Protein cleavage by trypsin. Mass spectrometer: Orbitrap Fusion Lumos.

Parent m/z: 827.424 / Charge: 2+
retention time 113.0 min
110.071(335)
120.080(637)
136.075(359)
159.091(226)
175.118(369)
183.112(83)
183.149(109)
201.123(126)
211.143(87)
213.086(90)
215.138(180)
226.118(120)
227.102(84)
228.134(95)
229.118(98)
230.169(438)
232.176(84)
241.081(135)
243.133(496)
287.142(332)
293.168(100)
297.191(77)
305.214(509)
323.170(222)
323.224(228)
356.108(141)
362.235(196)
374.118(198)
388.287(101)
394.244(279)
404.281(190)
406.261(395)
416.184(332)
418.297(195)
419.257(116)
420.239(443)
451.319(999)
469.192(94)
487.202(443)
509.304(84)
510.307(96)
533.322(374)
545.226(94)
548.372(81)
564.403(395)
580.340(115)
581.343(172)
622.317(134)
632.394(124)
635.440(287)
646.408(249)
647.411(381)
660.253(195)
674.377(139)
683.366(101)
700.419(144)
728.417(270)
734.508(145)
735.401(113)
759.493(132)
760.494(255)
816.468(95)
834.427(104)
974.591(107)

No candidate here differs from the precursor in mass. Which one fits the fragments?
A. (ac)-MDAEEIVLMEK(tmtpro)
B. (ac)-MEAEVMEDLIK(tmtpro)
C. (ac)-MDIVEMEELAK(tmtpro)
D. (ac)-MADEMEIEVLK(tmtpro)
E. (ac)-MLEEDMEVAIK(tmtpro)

Choice E ((ac)-MLEEDMEVAIK(tmtpro)). Matching the b and y ions to the spectrum gives 1 for A, 2 for B, 2 for C, 2 for D and 8 for E.

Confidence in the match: near certain, 99%
Annotated peaks: 287.142 -> b2, 305.214 -> whole tag, 416.184 -> b3, 451.319 -> y1, 545.226 -> b4, 564.403 -> y2, 635.440 -> y3, 660.253 -> b5, 734.508 -> y4